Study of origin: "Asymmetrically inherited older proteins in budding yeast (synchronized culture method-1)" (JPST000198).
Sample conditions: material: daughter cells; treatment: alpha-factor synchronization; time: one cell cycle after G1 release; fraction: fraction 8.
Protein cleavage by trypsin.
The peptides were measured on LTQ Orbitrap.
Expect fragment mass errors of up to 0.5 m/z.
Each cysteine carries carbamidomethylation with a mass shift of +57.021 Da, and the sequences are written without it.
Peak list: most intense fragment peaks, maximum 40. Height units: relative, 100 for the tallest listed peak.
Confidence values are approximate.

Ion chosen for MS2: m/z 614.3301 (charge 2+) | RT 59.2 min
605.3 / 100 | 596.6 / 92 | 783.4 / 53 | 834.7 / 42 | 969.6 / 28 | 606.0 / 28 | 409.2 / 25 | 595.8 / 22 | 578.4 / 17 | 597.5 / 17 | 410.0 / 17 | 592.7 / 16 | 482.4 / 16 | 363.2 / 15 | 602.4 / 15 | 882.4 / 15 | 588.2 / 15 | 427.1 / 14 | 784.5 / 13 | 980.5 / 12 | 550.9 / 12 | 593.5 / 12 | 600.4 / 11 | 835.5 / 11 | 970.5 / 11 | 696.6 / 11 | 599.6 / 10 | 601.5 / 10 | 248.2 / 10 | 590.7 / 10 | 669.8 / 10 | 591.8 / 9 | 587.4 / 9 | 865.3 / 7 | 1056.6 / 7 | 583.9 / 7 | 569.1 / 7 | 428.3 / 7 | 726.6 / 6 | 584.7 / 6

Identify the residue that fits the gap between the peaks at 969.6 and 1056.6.
The separation is 87.0, consistent with serine (S) at residue mass 87.0.

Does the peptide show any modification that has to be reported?
Yes, modified as follows: a heavy SILAC label on K12.

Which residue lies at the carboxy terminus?
K (lysine).

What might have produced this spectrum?
NGSSVSTILDTK(+6) (0.99)

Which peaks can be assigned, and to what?
m/z 482.4: y4+
m/z 696.6: y6+
m/z 783.4: y7+
m/z 882.4: y8+
m/z 969.6: y9+
m/z 1056.6: y10+
m/z 578.4: y5-NH3+
m/z 427.1: b5-H2O+
m/z 605.3: prec-H2O++
m/z 784.5: y7+ isotope
m/z 970.5: y9+ isotope

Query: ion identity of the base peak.
m/z 605.3 = prec-H2O++; the whole peptide after loss of water.

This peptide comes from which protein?
MICOS complex subunit MIC10 (MIC10, Q96VH5), residues 22 to 33.